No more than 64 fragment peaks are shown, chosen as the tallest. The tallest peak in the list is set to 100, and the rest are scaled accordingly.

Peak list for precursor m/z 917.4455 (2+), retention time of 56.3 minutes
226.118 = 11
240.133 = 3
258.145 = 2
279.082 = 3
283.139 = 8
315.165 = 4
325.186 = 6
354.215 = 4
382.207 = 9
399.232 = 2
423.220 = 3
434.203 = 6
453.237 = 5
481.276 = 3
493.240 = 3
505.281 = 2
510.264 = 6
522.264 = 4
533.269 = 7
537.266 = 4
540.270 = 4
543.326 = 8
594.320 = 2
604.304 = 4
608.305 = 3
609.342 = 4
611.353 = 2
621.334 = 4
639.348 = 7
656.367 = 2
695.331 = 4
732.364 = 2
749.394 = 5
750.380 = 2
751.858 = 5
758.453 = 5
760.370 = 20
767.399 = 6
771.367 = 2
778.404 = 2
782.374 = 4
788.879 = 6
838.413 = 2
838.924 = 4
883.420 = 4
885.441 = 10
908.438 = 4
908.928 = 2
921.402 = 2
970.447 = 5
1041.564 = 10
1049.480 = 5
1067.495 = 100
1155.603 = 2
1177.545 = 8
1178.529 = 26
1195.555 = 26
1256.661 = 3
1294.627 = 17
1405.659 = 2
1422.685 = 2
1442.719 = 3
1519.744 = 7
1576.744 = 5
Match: ASVGPQVQPSTSSANFEK
Probability: 99%
Mods: none
Elemental formula: C78H124N22O29
Error: -7.6 ppm
Cleavages seen: 14 of 17
Labelled peaks: 1067.495: y(10) | 1195.555: y(11) | 1178.529: y(11)-NH3 | 760.370: y(14)++ | 1294.627: y(12) | 226.118: int. PQ | 382.207: int. VGPQ | 283.139: int. GPQ | 1177.545: y(11)-H2O | 1519.744: y(14) | 639.348: b(7) | 325.186: int. PQV | 788.879: y(15)++ | 767.399: b(8) | 751.858: y(14)-NH3++ | 1049.480: y(10)-H2O | 749.394: b(8)-H2O | 1576.744: y(15) | 970.447: y(9) | 540.270: b(6) | 621.334: b(7)-H2O | 782.374: y(7) | 883.420: y(8) | 908.438: prec-H2O++ | 537.266: y(4) | 522.264: b(6)-H2O | 315.165: b(4) | 695.331: y(6) | 240.133: b(3)-H2O | 423.220: y(3) | 608.305: y(5) | 908.928: prec-NH3++ | 258.145: b(3) | 838.413: y(16)++ | 611.353: a(7) | 750.380: b(8)-NH3 | 1405.659: y(13)-NH3 | 1422.685: y(13)

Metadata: The biological source of the sample is Cricetulus griseus. Sample details: strain: CHO-K1 (monoclonal antibody producing); material: cells; medium: SFM-II; treatment: temperature shift to 31 °C. Digest: trypsin. Fragmentation: HCD; instrument: Orbitrap Eclipse.